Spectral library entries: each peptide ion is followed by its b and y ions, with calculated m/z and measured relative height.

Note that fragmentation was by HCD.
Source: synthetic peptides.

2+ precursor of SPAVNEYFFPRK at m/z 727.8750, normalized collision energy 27
147.113	1	y1
185.092	26	b2
256.129	83	b3
303.214	3	y2
355.198	32	b4
400.267	37	y3
469.241	10	b5
547.335	34	y4
550.780	8	y8(2+)
598.283	16	b6
600.314	13	y9(2+)
635.833	17	y10(2+)
654.822	4	b11(2+)
684.359	36	y11(2+)
694.404	30	y5
761.346	7	b7
857.467	45	y6
908.415	5	b8
986.509	28	y7
1055.483	6	b9
1100.552	100	y8
1199.621	28	y9
1270.658	22	y10

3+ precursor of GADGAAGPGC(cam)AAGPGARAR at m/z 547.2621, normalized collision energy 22
129.066	7	b2
244.093	12	b3
301.114	6	b4
342.699	1	y7(2+)
372.151	21	b5
378.217	1	y8(2+)
413.736	1	y9(2+)
443.188	15	b6
493.751	1	y10(2+)
500.210	5	b7
522.262	1	y11(2+)
570.788	42	y12(2+)
599.299	100	y13(2+)
634.817	99	y14(2+)
670.336	15	y15(2+)
698.847	20	y16(2+)
756.360	20	y17(2+)

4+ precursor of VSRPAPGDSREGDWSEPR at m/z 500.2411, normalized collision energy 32
136.589	1	y2(2+)
172.108	1	b3(2+)
175.119	11	y1
187.108	2	b2
220.634	1	b4(2+)
244.627	2	y4(2+)
256.153	9	b5(2+)
272.172	100	y2
304.679	3	b6(2+)
333.190	2	b7(2+)
337.666	1	y5(2+)
343.209	12	b3
390.704	1	b8(2+)
401.214	12	y3
440.262	3	b4
442.213	1	b13(3+)
488.246	38	y4
496.555	32	y13(3+)
511.299	77	b5
576.791	1	b11(2+)
604.619	8	y16(3+)
609.779	75	y10(2+)
633.630	87	y17(3+)
662.816	76	b13(2+)
665.373	2	b7
667.292	19	y11(2+)
674.326	20	y5
695.803	61	y12(2+)
744.329	30	y13(2+)
755.855	9	b14(2+)
779.848	2	y14(2+)
780.400	11	b8
789.353	1	y6
799.371	5	b15(2+)
828.374	7	y15(2+)
846.374	3	y7
863.893	1	b16(2+)
975.417	2	y8

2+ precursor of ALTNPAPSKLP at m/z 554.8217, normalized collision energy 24
116.071	81	y1
185.128	19	b2
355.216	24	y7(2+)
400.219	19	b4
462.761	14	y9(2+)
497.290	25	b10(2+)
541.334	21	y5
709.424	61	y7
880.489	19	b9
993.573	100	b10

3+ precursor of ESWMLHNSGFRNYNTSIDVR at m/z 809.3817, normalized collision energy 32
175.119	11	y1
274.187	100	y2
403.161	15	b3
534.202	3	b4
647.286	3	b5
690.378	2	y6
721.363	8	y12(2+)
764.879	12	y13(2+)
784.345	3	b6
821.900	31	y14(2+)
890.430	41	y15(2+)
946.972	31	y16(2+)
1012.492	14	y17(2+)
1076.979	7	b18(2+)

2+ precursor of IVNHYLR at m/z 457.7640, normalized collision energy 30
175.119	25	y1
213.160	18	b2
288.203	8	y2
294.666	20	y4(2+)
351.688	42	y5(2+)
401.222	38	y6(2+)
451.266	27	y3
464.262	2	b4
588.325	35	y4
702.368	100	y5
801.437	22	y6